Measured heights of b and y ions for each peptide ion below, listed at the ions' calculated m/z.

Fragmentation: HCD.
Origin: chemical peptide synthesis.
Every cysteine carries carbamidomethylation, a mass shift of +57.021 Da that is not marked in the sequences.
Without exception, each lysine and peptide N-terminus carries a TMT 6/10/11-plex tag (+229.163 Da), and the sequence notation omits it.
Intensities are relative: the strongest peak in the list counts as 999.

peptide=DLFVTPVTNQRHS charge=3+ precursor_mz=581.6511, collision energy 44
106.050 30 y1
243.109 140 y2
345.197 999 b1
399.210 60 y3
458.281 819 b2
527.268 50 y4
605.350 969 b3
641.311 70 y5
704.418 230 b4
742.359 220 y6
805.466 90 b5
841.427 80 y7
938.480 170 y8

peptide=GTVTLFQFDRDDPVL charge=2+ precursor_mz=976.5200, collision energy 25
328.223 20 y3
487.308 20 b3
588.355 20 b4
701.440 20 b5
714.378 40 y6
755.399 80 b11^2
812.912 999 b12^2
848.508 20 b6
861.438 10 b13^2
910.973 90 b14^2
1104.532 10 y9
1238.662 30 b9
1251.600 10 y10
1465.732 10 y12

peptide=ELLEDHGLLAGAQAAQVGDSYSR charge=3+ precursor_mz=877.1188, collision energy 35
175.119 50 y1
262.151 20 y2
359.213 50 b1
425.214 20 y3
472.297 60 b2
483.758 360 b6^2
512.269 999 b7^2
568.811 300 b8^2
585.381 70 b3
625.353 120 b9^2
627.273 20 y5
660.872 50 b10^2
684.295 90 y6
689.382 70 b11^2
714.424 90 b4
724.901 40 b12^2
783.363 70 y7
788.930 40 b13^2
824.449 30 b14^2
829.450 480 b5
911.422 50 y8
966.509 40 b6
982.459 110 y9
1023.531 40 b7
1053.496 120 y10
1136.615 30 b8
1181.555 70 y11
1249.699 10 b9
1252.592 50 y12
1309.613 190 y13
1380.650 150 y14
1493.734 70 y15
1606.818 20 y16
1663.840 10 y17

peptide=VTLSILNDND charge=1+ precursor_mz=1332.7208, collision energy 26
329.239 210 b1
430.286 150 b2
477.158 40 y4
543.370 300 b3
590.242 40 y5
630.402 529 b4
743.486 869 b5
856.570 899 b6
970.613 380 b7
1004.490 100 y9
1085.640 999 b8
1199.683 330 b9

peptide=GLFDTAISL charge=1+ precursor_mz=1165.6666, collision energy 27
287.192 30 b1
400.276 120 b2
547.344 150 b3
662.371 699 b4
763.419 270 b5
834.456 699 b6
947.540 999 b7
1034.572 320 b8

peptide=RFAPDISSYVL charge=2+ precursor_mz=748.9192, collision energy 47
132.102 20 y1
231.170 30 y2
386.271 90 b1
408.732 999 b5^2
465.274 50 b6^2
508.790 70 b7^2
533.340 20 b2
552.306 20 b8^2
604.377 30 b3
816.457 190 b5
929.541 10 b6
1016.573 10 b7
1103.605 10 b8

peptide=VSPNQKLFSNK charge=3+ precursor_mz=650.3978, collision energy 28
329.239 999 b1
376.276 285 y1
416.271 571 b2
490.319 143 y2
556.845 714 b6^2
577.351 428 y3
597.884 143 y6^2
613.387 999 b7^2
627.366 143 b4
686.921 428 b8^2
724.419 428 y4
730.437 143 b9^2
767.461 571 y9^2
810.977 856 y10^2
837.503 143 y5

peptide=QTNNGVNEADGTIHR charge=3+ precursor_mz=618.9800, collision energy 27
175.119 175 y1
292.169 283 y5^2
312.178 175 y2
349.683 94 y6^2
358.229 54 b1
385.201 135 y7^2
425.262 135 y3
449.723 94 y8^2
459.276 54 b2
506.744 580 y9^2
556.278 67 y10^2
573.319 175 b3
583.331 472 y5
584.789 81 y11^2
641.810 27 y12^2
687.362 162 b4
698.358 648 y6
744.384 999 b5
769.395 607 y7
840.911 54 b14^2
843.452 661 b6
898.438 256 y8
957.495 94 b7
1012.481 742 y9
1086.538 40 b8
1111.549 27 y10
1272.602 40 b10